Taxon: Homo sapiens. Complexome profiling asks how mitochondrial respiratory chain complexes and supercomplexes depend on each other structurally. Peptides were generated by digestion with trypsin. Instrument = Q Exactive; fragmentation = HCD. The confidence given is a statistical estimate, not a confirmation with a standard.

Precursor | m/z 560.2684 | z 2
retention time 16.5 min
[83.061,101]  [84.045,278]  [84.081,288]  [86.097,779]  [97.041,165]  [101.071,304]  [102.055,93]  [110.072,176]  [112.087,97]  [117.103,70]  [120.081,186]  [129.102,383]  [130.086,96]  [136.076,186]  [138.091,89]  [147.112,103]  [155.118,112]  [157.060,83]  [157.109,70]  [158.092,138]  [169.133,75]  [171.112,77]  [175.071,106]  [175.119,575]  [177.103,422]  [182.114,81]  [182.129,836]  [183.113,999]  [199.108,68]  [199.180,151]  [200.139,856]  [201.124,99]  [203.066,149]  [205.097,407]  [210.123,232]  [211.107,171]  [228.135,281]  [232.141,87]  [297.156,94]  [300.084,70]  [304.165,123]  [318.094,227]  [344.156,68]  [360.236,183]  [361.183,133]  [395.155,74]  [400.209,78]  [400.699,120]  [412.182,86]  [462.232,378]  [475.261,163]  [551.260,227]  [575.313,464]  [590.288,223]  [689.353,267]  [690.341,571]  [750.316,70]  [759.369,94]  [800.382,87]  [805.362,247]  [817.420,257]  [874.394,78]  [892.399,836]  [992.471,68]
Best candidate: QVSDDLTE[Carbamidomethyl]R (75%)
Measured neutral mass: 1118.522 Da
Peaks accounted for:
mz,ion
175.119,y1
361.183,y2
462.232,y3
575.313,y4
690.341,y5
805.362,y6
892.399,y7
228.135,b2
157.109,y1-H2O
158.092,y1-NH3
344.156,y2-NH3
874.394,y7-H2O
210.123,b2-H2O
211.107,b2-NH3
297.156,b3-H2O
412.182,b4-H2O
101.071,a1
200.139,a2
551.260,precursor-H2O++
175.071,int(SD-CO)
203.066,int(SD)
300.084,int(SDD-H2O)
318.094,int(SDD)
84.045,Imm-Q-NH3
86.097,Imm-L/I
112.087,Imm-R-NH3